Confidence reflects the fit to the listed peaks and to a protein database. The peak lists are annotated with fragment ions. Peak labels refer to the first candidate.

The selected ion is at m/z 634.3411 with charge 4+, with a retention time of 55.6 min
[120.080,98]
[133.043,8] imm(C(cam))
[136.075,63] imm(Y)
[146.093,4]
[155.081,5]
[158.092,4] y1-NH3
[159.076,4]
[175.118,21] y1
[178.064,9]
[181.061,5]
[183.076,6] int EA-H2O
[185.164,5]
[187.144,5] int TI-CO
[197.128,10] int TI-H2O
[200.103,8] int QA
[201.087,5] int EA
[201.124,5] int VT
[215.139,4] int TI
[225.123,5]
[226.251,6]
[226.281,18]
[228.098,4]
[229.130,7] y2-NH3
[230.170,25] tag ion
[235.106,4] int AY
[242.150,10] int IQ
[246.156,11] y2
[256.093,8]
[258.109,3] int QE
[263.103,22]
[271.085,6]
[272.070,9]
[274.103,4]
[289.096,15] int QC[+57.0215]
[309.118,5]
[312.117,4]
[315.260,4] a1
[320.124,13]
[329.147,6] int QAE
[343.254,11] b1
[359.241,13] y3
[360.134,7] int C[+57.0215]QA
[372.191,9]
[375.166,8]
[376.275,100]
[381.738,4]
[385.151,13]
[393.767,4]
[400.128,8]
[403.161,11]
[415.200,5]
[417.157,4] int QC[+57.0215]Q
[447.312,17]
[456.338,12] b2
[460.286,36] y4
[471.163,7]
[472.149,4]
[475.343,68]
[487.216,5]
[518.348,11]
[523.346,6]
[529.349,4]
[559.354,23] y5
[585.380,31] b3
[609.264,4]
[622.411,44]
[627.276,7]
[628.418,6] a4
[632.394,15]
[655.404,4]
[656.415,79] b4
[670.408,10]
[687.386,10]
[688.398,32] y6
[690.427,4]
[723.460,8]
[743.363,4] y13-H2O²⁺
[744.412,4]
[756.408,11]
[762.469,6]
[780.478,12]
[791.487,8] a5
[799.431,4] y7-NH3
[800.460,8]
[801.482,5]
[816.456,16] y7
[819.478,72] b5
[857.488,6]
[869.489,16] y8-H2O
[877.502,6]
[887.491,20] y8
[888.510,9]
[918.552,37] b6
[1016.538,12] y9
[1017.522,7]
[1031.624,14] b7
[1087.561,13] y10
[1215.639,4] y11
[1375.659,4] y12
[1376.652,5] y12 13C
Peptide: [+229.1629]-LIEAYVIQC[+57.0215]QAEAQEVTIAR, probability 99%
Modifications: a TMT 6/10/11-plex tag on the N-terminus and carbamidomethylation on C9
Chemical formula: C108[13C]4H185N28[15N]O35S
Error: -2.4 ppm
Explained intensity: 50%
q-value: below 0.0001
From protein: BRO1 domain-containing protein BROX (BROX, Q5VW32)
Position in protein: 179-198
Protein's organism: Homo sapiens
Stretches of unproven order: none

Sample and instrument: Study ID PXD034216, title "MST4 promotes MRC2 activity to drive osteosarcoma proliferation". The sample was obtained from Homo sapiens. Experimental condition: strain: SaOS-2; material: osteosarcoma cells; tmt mix: MST4 overexpression and empty vector control, three replicates each. The peptides come from proteins digested with trypsin. Peptides were fragmented with HCD and the spectra were recorded on Orbitrap Fusion.